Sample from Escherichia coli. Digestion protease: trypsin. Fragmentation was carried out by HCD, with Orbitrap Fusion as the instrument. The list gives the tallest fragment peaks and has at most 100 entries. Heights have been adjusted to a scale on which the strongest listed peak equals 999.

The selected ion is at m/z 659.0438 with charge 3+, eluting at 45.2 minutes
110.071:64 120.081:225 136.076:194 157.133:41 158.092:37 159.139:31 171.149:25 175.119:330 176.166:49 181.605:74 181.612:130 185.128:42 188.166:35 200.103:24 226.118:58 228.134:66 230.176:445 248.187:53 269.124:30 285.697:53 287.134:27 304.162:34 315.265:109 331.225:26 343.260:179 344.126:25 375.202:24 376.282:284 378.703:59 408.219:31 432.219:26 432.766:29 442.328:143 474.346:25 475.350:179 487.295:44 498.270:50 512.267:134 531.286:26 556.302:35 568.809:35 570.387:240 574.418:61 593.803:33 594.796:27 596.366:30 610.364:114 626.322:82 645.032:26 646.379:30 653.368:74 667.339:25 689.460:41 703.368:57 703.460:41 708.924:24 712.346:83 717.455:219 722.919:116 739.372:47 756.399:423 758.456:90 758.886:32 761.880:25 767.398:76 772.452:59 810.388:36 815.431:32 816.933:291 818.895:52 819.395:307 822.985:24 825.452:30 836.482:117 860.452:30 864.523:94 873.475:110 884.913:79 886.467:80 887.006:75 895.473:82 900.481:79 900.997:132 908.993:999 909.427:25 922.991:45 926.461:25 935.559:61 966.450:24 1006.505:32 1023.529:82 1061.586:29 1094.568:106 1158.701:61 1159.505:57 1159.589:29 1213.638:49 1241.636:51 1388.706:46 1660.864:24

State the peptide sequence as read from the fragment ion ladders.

For the precursor at m/z 659.0438 in charge state 3+, the neutral mass is 1974.110 Da.

y series, C-terminal residue first, counted from water plus a proton (19.018):
y1 175.119: +156.101 = R
y2 304.162: +129.043 = E
y3 432.219: +128.057 = Q
y4 531.286: +99.067 = V
y6 756.399: +225.113 = a gap, perhaps P + Q
From the final y ion to the whole peptide (MH+): 1218.72 = unidentified residues

The b ladder begins at 1.007 (a proton) and is read from the N-terminus:
b1 343.260: +342.253 = L/I with the terminal +229.16
b2 442.328: +99.068 = V
b3 570.387: +128.059 = Q
b4 717.455: +147.068 = F
b5 864.523: +147.068 = F
b6 935.559: +71.036 = A

Given the precursor mass, the b ion at 935.559 and the y ion at 756.399 break bonds that are 284.17 apart: a gap, perhaps Q + R

Result: [TMT6plex]-LVQFFA[284.17][225.113]VQER, incomplete where a mass is shown. Any L could be I.

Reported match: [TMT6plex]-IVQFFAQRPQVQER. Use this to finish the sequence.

284.17 Da is QR, whose residues add up to 284.160.
225.113 Da is PQ, whose residues add up to 225.111.
Whole peptide: calculated 1974.100 Da, measured 1974.110.

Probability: 99%
Assignments:
- 120.081: immonium F
- 158.092: y1-NH3
- 175.119: y1
- 200.103: int AQ
- 226.118: int PQ
- 228.134: int VQ
- 287.134: y2-NH3
- 304.162: y2
- 315.265: a1
- 343.260: b1
- 375.202: int VQF
- 378.703: y6(2+)
- 432.219: y3
- 442.328: b2
- 512.267: y8-NH3(2+)
- 531.286: y4
- 556.302: y9(2+)
- 570.387: b3
- 610.364: b8(2+)
- 653.368: prec-NH3(3+)
- 703.368: y11(2+)
- 717.455: b4
- 722.919: b10(2+)
- 739.372: y6-NH3
- 756.399: y6
- 758.886: y12-NH3(2+)
- 767.398: y12(2+)
- 772.452: b11(2+)
- 816.933: y13(2+)
- 836.482: b12(2+)
- 864.523: b5
- 895.473: y7-NH3
- 900.997: b13(2+)
- 935.559: b6
- 1023.529: y8-NH3
- 1094.568: y9-NH3
- 1241.636: y10-NH3
- 1388.706: y11-NH3